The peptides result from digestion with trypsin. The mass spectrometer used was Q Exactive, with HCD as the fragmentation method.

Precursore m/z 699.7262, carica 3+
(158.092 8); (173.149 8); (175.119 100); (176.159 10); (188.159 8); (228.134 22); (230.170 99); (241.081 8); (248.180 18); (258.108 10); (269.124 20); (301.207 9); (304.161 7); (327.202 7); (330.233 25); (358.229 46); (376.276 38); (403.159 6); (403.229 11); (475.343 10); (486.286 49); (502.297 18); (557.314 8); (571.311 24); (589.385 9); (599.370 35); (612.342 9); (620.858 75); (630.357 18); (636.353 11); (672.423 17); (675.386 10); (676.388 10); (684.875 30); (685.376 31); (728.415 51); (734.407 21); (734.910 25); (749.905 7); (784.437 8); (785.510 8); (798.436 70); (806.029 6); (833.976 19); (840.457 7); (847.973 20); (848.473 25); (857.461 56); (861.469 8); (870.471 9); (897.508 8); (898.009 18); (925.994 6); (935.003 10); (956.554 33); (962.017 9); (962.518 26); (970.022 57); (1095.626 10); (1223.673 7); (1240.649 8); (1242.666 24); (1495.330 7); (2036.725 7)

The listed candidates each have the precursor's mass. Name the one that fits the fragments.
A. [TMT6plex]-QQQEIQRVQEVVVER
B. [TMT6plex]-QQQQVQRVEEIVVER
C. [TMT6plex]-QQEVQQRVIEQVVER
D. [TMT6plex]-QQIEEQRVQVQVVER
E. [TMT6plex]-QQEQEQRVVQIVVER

Candidate D: [TMT6plex]-QQIEEQRVQVQVVER.

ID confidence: almost certain, 99%
Peaks accounted for:
* 175.12 = y1
* 230.17 = tag ion
* 798.44 = b11^2
* 857.46 = b5
* 728.42 = b4
* 486.29 = b2
* 358.23 = b1
* 599.37 = b3
* 956.55 = y8
* 685.38 = y11^2
* 684.88 = b9^2
* 848.47 = b12^2 isotope
* 330.23 = a1
* 734.91 = b10^2 isotope
* 571.31 = b7^2
* 228.13 = internal VQ
* 734.41 = b10^2
* 847.97 = b12^2
* 630.36 = y5
* 502.30 = y4
* 403.23 = y3
* 258.11 = internal EQ
* 1095.63 = y9-NH3
* 962.02 = b14^2
* 612.34 = y5-H2O
* 870.47 = y14^2
* 158.09 = y1-NH3
* 897.51 = b13^2
* 861.47 = y14-H2O^2
* 327.20 = internal VQV
* 749.91 = y12^2
* 304.16 = y2
* 1223.67 = b8-NH3
* 840.46 = y7-NH3